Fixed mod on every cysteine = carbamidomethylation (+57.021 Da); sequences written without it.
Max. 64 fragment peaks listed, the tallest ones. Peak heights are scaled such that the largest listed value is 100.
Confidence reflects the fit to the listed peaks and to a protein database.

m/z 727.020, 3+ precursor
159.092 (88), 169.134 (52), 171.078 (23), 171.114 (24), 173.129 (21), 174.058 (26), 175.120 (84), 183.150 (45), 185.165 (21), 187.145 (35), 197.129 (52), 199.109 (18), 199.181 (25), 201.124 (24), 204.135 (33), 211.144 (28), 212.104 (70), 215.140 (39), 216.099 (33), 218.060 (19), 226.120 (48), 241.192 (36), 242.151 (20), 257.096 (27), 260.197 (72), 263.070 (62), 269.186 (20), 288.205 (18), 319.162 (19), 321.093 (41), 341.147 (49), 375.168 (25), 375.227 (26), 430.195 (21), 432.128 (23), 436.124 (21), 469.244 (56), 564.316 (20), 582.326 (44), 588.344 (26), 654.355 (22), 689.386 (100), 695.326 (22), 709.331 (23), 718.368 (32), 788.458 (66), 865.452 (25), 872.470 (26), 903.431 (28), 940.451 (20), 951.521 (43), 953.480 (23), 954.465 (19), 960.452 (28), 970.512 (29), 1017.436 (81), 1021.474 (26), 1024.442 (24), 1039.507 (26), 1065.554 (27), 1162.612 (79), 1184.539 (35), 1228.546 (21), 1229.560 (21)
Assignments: 260.197 [y2 +LK], 375.227 [y3 +D], 588.344 [y5 +NV], 689.386 [y6 +T], 788.458 [y7 +V], 951.521 [y8 +Y], 1065.554 [y9 +N], 1162.612 [y10 +P], 872.470 [y15^2+], 174.058 [b1 +[Acetyl]-M], 321.093 [b2 +M[Oxidation]], 436.124 [b3 +D], 1017.436 [b8], 1228.546 [b10 +PN], 257.096 [b2-CH4SO], 341.147 [int(DPQ)], 375.168 [int(PNY)], 430.195 [int(TNVD)], 469.244 [int(PQDK)], 582.326 [int(PQDKL)], 1229.560 [b10 isotope]
Best hit: [Acetyl]-MM[Oxidation]DPQDKLPNYVTNVDLK (85%) or [Acetyl]-M[Oxidation]MDPQDKLPNYVTNVDLK (10%)
The peaks do not settle the modification site.
Share of listed intensity explained: 39%
Cleavages seen: 11 of 17
Observed mass: 2178.038 Da

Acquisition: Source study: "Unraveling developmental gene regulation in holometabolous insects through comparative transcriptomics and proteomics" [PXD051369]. Derived from Bombyx mori. Conditions of this sample: material: whole animal; time: pupa, day 3 post-pupation; stage: pupa. The peptides result from digestion with trypsin. Instrument = Orbitrap Exploris 480; fragmentation = HCD.